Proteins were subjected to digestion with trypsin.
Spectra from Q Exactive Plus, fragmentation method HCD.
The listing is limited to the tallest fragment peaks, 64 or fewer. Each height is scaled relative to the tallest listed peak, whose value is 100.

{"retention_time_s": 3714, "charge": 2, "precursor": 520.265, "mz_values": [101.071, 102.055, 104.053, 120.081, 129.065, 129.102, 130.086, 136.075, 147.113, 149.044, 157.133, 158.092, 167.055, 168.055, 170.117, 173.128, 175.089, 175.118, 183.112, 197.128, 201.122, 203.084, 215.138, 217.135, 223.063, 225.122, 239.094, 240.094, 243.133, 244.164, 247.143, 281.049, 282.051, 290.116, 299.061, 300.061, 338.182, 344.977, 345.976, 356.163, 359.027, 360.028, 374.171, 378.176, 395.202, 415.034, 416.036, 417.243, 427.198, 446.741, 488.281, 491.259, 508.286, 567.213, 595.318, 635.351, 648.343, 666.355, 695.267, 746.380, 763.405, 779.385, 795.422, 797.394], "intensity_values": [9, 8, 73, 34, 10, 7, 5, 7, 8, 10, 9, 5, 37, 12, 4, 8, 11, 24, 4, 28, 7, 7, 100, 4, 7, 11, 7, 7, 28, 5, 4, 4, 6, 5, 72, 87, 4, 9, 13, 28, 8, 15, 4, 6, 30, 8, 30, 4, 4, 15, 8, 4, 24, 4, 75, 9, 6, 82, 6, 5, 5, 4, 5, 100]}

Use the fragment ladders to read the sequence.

Neutral mass 1038.515 Da (precursor m/z 520.265, 2+).

Reading from the C-terminal end, the y series starts at water plus a proton (19.018):
y1 175.118: +156.100 = R
y2 338.182: +163.064 = Y
y3 395.202: +57.020 = G
y4 508.286: +113.084 = L/I
y5 595.318: +87.032 = S
y6 666.355: +71.037 = A
y7 797.394: +131.039 = M
MH+ minus the last y ion: 242.13 = a gap (could be E + L/I, or K + N, in either order)

b series, read from the N-terminus, starting from a proton (1.007):
b2 243.133: +242.126 = a gap (could be E + L/I, or K + N, in either order)
b3 374.171: +131.038 = M

Combined: {242.126}MASLGYR. These steps give only the mass of each gap. Read L as L or I.

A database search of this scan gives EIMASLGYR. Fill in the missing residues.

EI accounts for the 242.126 gap (calc. 242.127).
Its calculated mass is 1038.517 Da, and the precursor gives 1038.515.

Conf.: firm, 99%
Peak annotations: 102.055 is a(1); 104.053 is imm M; 136.075 is imm Y; 158.092 is y(1)-NH3; 173.128 is internal-SL-CO; 175.089 is internal-MA-CO; 175.118 is y(1); 183.112 is internal-SL-H2O; 201.122 is internal-SL; 203.084 is internal-MA; 215.138 is a(2); 225.122 is b(2)-H2O; 243.133 is b(2); 290.116 is internal-MAS; 338.182 is y(2); 356.163 is b(3)-H2O; 374.171 is b(3); 378.176 is y(3)-NH3; 395.202 is y(3); 427.198 is b(4)-H2O; 446.741 is y(8)-H2O 2+; 491.259 is y(4)-NH3; 508.286 is y(4); 595.318 is y(5); 648.343 is y(6)-H2O; 666.355 is y(6); 779.385 is y(7)-H2O; 797.394 is y(7)